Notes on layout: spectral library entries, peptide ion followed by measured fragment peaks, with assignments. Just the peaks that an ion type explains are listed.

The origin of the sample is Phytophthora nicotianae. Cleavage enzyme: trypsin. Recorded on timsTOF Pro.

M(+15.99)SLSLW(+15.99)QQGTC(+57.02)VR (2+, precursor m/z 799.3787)
330.157, 11 "b_3-H2O"
348.162, 45 "b_3"
417.177, 29 "b_4-H2O"
434.221, 21 "y_3"
435.194, 52 "b_4"
530.268, 90 "b_5-H2O"
535.278, 59 "y_4"
592.285, 52 "y_5"
720.345, 80 "y_6"
750.350, 30 "b_6"
790.864, 54 "precursor-NH3^2"
831.395, 17 "y_7-NH3"
848.413, 86 "y_7"
989.428, 11 "b_8-NH3"
1006.478, 20 "b_8"
1032.473, 269 "y_8-H2O"
1045.472, 11 "b_9-H2O"
1050.483, 158 "y_8"
1163.561, 41 "y_9"
1232.597, 19 "y_10-H2O"
1250.607, 73 "y_10"
1597.750, 1000 "precursor"
How sure: fairly high

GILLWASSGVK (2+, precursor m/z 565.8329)
284.197, 47 "b_3"
477.263, 82 "y_5"
548.311, 307 "y_6"
734.386, 1000 "y_7"
847.470, 560 "y_8"
960.551, 297 "y_9"
How sure: high